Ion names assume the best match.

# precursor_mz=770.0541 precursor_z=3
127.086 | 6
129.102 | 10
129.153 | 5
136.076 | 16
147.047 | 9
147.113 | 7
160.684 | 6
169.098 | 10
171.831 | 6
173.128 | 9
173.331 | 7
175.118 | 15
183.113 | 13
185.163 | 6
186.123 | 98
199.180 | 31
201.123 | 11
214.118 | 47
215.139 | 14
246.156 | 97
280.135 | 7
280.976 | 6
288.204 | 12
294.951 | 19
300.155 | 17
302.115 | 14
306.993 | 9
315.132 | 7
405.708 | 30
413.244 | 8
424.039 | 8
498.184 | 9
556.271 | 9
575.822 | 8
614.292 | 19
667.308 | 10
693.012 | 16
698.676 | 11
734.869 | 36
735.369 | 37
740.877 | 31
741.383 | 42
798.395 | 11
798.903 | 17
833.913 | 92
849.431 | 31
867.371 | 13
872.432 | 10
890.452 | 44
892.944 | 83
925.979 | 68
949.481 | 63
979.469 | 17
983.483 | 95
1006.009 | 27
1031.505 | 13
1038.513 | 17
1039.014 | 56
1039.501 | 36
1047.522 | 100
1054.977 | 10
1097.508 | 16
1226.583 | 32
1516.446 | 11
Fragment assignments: 175.118 [y1] | 186.123 [a2] | 214.118 [b2] | 246.156 [y2] | 300.155 [DAI internal] | 698.676 [y19+++] | 740.877 [y13++] | 741.383 [y13++ M+1] | 798.395 [y14++] | 798.903 [y14++ M+1] | 833.913 [y15++] | 890.452 [y16++] | 925.979 [y17++] | 983.483 [y18++] | 1031.505 [b19++] | 1038.513 [y19-H2O++] | 1039.014 [y19-NH3++] | 1047.522 [y19++]
First choice: NVQDAIADAEQRGEHALKDAR via the M+1 peak, probability 90%
Mods: none
Molecular formula: C94H155N33O35
Backbone bonds with an ion: 9 of 20
Protein's organism: Homo sapiens
Stretches of unproven order: N1-V2, A9-D19

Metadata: The origin of the sample is Homo sapiens. Proteins were digested with trypsin. Fragmentation mode: HCD.